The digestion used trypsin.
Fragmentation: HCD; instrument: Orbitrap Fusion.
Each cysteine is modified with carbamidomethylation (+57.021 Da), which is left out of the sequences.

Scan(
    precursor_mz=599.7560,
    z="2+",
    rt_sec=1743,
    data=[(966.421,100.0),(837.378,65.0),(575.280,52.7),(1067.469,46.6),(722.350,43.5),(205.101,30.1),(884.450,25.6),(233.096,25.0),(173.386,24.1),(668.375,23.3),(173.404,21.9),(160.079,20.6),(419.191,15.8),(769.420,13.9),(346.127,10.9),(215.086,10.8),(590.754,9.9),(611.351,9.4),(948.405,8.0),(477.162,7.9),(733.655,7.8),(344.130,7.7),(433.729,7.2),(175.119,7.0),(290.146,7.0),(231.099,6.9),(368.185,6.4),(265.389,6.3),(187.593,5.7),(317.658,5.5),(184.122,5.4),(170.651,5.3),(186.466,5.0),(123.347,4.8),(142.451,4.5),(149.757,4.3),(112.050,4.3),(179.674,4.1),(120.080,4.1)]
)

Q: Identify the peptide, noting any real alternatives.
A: {"MTEDFGVEDR": "99%"}

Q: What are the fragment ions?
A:
| m/z | ion |
|---|---|
| 175.119 | y1 +R |
| 290.146 | y2 +D |
| 419.191 | y3 +E |
| 575.280 | y5 +GV |
| 722.350 | y6 +F |
| 837.378 | y7 +D |
| 966.421 | y8 +E |
| 1067.469 | y9 +T |
| 233.096 | b2 +MT |
| 477.162 | b4 +ED |
| 948.405 | y8-H2O |
| 215.086 | b2-H2O |
| 344.130 | b3-H2O |
| 205.101 | a2 |
| 590.754 | prec-H2O 2+ |
| 231.099 | internal-TE |
| 346.127 | internal-TED |
| 120.080 | imm. F |

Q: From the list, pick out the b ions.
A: b2 and b4.

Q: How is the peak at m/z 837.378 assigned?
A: m/z 837.378 is y7: the last 7 residues (DFGVEDR), charge 1+.

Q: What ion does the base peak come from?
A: At m/z 966.421: y8, corresponding to the last 8 residues (EDFGVEDR), charge 1+.